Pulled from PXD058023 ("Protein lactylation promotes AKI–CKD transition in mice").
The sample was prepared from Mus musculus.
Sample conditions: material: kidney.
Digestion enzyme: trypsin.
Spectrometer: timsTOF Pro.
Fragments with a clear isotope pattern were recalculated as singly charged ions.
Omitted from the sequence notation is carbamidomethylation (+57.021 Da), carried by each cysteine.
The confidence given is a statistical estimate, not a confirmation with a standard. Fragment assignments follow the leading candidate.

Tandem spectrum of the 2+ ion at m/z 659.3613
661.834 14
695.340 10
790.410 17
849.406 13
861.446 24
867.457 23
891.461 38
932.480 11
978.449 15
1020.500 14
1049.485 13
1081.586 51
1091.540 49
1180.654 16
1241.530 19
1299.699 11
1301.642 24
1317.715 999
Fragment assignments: y7+ = 867.457, y8+ = 1081.586, y9+ = 1180.654, parent+ = 1317.715
Best hit: HVK(+86.04)TYEVSLR
Reliability: tentative
Could also be: none found
Precursor neutral mass: 1316.708 Da